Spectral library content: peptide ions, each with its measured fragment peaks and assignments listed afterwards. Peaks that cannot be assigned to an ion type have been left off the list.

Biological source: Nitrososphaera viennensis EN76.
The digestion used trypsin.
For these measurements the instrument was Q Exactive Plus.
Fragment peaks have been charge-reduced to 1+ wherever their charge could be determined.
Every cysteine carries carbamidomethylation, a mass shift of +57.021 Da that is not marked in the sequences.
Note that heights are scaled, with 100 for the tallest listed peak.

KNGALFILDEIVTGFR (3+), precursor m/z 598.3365
158.092:2 "y1-17"
175.119:12 "y1"
201.123:4 "int(VT)"
229.118:15 "int(LD)"
243.109:1 "int(NGA)"
245.078:15 "int(DE)"
261.160:3 "int(LF)"
305.161:3 "y2-17"
322.187:2 "y2"
342.204:4 "int(ILD)"
358.161:11 "int(LDE)"
362.180:3 "y3-17"
371.201:3 "b4"
379.209:26 "y3"
462.241:2 "y4-18"
463.231:4 "y4-17"
480.257:67 "y4"
484.287:12 "b5"
579.325:100 "y5"
603.363:4 "a6"
614.336:4 "b6-17"
631.358:52 "b6"
692.407:31 "y6"
716.442:2 "a7"
726.433:2 "b7-18"
727.414:4 "b7-17"
744.442:59 "b7"
821.454:29 "y7"
857.527:9 "b8"
936.479:46 "y8"
972.552:13 "b9"
1049.561:10 "y9"
1101.594:28 "b10"
1214.675:2 "b11"
How sure: 0.99

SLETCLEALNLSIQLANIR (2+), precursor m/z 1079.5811
173.129:16 "a2"
175.119:28 "y1"
201.123:30 "b2"
262.086:6 "int(TC)"
330.163:12 "b3"
402.246:10 "y3"
403.164:11 "int(CLE)"
413.202:12 "b4-18"
431.216:9 "b4"
473.284:55 "y4"
573.240:10 "b5-18"
586.370:25 "y5"
714.424:71 "y6"
815.364:6 "b7-18"
827.512:14 "y7"
914.541:100 "y8"
1027.624:36 "y9"
1141.677:96 "y10"
1254.750:71 "y11"
1325.807:68 "y12"
1454.843:74 "y13"
1567.928:20 "y14"
1727.960:7 "y15"
How sure: 0.99

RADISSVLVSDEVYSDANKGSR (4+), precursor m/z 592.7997
175.072:2 "int(SS)"
185.165:16 "int(VL-28)"
187.107:4 "int(SV)"
201.124:12 "int(IS)"
203.066:17 "int(SD)"
213.160:7 "int(VL)"
229.117:7 "int(DI)"
245.077:11 "int(DE)"
284.126:2 "int(VSD-18)"
302.135:2 "int(VSD)"
319.173:9 "y3"
332.109:32 "int(SDE)"
343.172:7 "b3"
344.143:3 "int(DEV)"
356.192:2 "b7-18^2+"
403.183:4 "int(DISS)"
431.178:22 "int(VSDE)"
447.268:5 "y4"
456.257:5 "b4"
525.276:4 "b5-18"
543.288:3 "b5"
561.310:4 "y5"
602.326:7 "a6"
604.287:2 "y11-18^2+"
612.308:47 "b6-18"
630.319:52 "b6"
632.345:18 "y6"
701.391:23 "a7"
711.377:7 "b7-18"
729.389:100 "b7"
747.371:12 "y7"
814.479:7 "a8"
834.406:53 "y8"
842.473:67 "b8"
980.444:2 "y9-17"
997.469:89 "y9"
1096.541:21 "y10"
1340.603:10 "y12"
1427.640:52 "y13"
1526.704:30 "y14"
1639.795:3 "y15"
How sure: 0.99

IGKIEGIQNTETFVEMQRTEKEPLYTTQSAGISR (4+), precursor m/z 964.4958
299.207:40 "b3"
300.154:2 "int(IEG)"
374.209:3 "int(PLY)"
384.296:4 "a4"
394.280:14 "b4-18"
412.291:63 "b4"
428.253:7 "int(GKIE)"
432.258:19 "y4"
503.294:22 "y5"
541.336:50 "b5"
590.326:43 "y6"
598.355:6 "b6"
638.346:3 "y12-18^2+"
701.363:5 "y7-17"
711.441:25 "b7"
718.386:48 "y7"
819.434:80 "y8"
839.502:3 "b8"
903.442:4 "y9-17"
920.479:93 "y9"
979.170:3 "b25^3+"
1083.540:100 "y10"
1148.579:3 "y30^3+"
1154.077:3 "y20-18^2+"
1163.092:3 "y20^2+"
1273.135:11 "b22-17^2+"
1293.677:98 "y12"
1336.657:17 "y23^2+"
1422.715:5 "y13"
1451.722:4 "y25^2+"
2562.287:37 "b22"
3126.532:11 "y27-18"
3144.530:22 "y27"
3314.628:33 "y29"
3443.646:16 "y30"
How sure: 0.99